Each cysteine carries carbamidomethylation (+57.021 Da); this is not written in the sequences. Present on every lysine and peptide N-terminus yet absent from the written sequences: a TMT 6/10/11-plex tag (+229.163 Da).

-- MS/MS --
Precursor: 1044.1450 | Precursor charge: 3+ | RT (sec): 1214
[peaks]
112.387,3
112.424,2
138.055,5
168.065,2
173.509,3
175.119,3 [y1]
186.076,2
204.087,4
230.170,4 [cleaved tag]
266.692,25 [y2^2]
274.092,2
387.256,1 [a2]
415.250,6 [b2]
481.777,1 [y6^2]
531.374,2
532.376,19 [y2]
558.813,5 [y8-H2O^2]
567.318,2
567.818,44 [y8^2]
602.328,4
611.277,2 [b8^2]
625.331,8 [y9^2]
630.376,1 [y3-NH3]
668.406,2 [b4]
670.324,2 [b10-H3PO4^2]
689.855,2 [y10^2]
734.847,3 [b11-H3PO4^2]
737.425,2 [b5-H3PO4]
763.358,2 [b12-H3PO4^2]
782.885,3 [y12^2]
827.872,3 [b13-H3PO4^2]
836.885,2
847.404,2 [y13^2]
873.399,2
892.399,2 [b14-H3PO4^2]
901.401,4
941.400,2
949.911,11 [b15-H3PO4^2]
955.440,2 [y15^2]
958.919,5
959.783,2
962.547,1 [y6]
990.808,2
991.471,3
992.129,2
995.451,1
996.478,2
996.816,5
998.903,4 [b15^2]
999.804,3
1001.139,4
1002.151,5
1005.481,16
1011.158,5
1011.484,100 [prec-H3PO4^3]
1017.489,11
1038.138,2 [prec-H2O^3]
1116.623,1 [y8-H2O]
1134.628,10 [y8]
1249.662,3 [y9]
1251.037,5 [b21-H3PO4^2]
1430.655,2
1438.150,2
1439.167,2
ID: GQPRS(ph)QEESEEGEEDATSEVDKR
Probability: 0.98
Modified residues: phosphorylation on S5 | Molecular formula: C117[13C]8H203N34[15N]2O55P | Theoretical neutral mass: 3129.4141 Da | Matched intensity: 72% | Species: Homo sapiens | Observed mass: 3129.413 Da

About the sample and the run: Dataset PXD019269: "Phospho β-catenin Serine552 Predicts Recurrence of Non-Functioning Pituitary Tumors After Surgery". Species: Homo sapiens. Phosphoproteomic comparison of non-functioning pituitary neuroendocrine tumours grouped as non-invasive/non-recurrent, invasive and recurrent, aiming to find phosphorylation markers of recurrence after surgery. Tumour lysates were pooled per subgroup, TMT 4-plex labelled, combined, fractionated into 12 fractions and each fraction run in duplicate. Sample conditions: material: pituitary tumour tissue; clinical group: non-functioning pituitary tumour; extract: TiO2 phosphopeptide enrichment; tmt channels: non-invasive/non-recurrent (126), invasive (127, 129), recurrent (130); fraction: bRPLC fraction 11. Digestion enzyme: trypsin. The instrument was LTQ Orbitrap, and the fragmentation method was HCD.